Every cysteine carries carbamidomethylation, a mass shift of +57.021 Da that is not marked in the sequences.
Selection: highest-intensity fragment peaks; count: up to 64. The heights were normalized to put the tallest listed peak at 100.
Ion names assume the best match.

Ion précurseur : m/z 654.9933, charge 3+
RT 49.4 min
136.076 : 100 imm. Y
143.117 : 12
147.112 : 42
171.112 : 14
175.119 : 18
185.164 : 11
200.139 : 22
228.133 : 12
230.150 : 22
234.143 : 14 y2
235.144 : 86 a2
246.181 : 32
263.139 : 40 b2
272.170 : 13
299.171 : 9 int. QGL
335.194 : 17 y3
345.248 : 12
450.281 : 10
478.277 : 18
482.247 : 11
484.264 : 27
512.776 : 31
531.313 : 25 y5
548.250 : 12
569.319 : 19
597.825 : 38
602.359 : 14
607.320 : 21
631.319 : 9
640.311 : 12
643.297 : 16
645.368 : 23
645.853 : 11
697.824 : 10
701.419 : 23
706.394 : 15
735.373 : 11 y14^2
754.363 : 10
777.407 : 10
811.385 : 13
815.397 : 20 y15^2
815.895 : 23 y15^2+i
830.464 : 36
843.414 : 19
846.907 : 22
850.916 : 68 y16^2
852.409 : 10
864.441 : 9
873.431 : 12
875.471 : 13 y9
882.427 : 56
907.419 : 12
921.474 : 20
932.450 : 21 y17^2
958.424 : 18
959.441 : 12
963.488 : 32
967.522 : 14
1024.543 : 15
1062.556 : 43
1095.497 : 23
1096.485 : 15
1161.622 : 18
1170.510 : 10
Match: VYACEVTHQGLSSPVTKS
Reliability: 0.90
Other possibilities: AKAANLDAIHDTVHEMAR (prob. 0.05)
Share of listed intensity explained: 32%
Backbone bonds with an ion: 8 of 17
Neutral mass: 1961.958 Da
Cleavage: one end was not made by the enzyme
Stretches of unproven order: E5-Q9, G10-S13, P14-V15, K17-S18

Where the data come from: Digestion: trypsin.